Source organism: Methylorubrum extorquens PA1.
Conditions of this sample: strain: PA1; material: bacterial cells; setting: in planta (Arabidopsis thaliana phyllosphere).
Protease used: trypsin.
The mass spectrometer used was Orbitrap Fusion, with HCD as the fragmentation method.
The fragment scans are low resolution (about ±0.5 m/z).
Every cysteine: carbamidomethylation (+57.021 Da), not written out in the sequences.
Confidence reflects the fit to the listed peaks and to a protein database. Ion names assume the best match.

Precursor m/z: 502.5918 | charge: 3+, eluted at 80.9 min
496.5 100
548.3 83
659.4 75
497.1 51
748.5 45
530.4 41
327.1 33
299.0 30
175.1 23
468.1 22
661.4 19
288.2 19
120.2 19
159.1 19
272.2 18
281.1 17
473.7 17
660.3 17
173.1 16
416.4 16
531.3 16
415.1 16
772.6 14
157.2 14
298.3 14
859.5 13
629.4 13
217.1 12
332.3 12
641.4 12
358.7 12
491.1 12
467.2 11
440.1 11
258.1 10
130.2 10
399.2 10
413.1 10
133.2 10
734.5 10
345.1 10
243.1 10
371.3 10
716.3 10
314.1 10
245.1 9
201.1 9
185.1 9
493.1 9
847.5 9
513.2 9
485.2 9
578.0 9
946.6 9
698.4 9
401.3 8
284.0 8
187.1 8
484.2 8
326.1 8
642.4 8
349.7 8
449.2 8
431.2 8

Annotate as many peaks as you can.
y1 +R 175.1 | y2 +L 288.2 | y3 +Q 416.4 | y4 +N 530.4 | y5 +E 659.4 | y6 +I 772.6 | y7 +S 859.5 | y8 +S 946.6 | b2 +IS 201.1 | b4 +DP 413.1 | b8 847.5 | y1-H2O 157.2 | y3-NH3 399.2 | y5-H2O 641.4 | b7-H2O 716.3 | b7-H2O++ 358.7 | a2 173.1 | immonium F 120.2 | y4 isotope 531.3 | y5 isotope 660.3

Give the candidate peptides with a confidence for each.
ISDPFSSIENQLR
Match probability: 0.99

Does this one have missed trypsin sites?
Zero missed sites.

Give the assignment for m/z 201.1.
m/z 201.1 is labelled b2, which refers to the first 2 residues (IS), charge 1+.

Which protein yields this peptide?
PhnA-like protein (TK0001_1718, A0A2N9AME1), residues 183 to 195 (shared; other genes: 1).